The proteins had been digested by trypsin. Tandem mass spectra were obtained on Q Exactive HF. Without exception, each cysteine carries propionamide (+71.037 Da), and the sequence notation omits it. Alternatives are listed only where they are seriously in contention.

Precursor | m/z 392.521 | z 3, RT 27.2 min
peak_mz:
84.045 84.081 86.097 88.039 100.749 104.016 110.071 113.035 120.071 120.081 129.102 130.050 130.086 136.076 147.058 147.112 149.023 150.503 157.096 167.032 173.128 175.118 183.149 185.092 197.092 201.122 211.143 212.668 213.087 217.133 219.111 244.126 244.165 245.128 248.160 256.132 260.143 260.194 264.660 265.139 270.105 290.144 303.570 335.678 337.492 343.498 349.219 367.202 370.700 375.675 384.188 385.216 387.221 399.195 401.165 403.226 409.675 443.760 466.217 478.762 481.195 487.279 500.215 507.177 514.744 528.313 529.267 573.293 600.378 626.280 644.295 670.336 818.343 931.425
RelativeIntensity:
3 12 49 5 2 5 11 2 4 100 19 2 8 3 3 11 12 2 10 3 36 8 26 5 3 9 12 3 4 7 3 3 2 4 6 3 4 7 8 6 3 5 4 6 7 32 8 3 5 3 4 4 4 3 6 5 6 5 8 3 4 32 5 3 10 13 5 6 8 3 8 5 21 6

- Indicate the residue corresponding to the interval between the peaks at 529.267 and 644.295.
  The gap comes to 115.028. The residue that fits is aspartate (D), residue mass 115.027.

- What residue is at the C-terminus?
  Lysine (K)

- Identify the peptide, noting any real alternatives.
  1. FPLCDGSHTK	near certain, 99%

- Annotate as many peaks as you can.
  K-NH3 immonium at 84.081 | L/I immonium at 86.097 | D immonium at 88.039 | H immonium at 110.071 | F immonium at 120.081 | y(1)-H2O at 129.102 | y(1)-NH3 at 130.086 | y(1) at 147.112 | internal PL-CO at 183.149 | internal PL at 211.143 | a(2) at 217.133 | b(2) at 245.128 | y(2) at 248.160 | y(5)-H2O++ at 256.132 | y(5)++ at 265.139 | y(9)+++ at 343.498 | y(3) at 385.216 | y(7)-NH3++ at 401.165 | y(7)++ at 409.675 | y(8)++ at 466.217 | internal PLCD at 500.215 | y(9)++ at 514.744 | y(5) at 529.267 | y(6)-H2O at 626.280 | y(6) at 644.295 | y(7) at 818.343 | y(8) at 931.425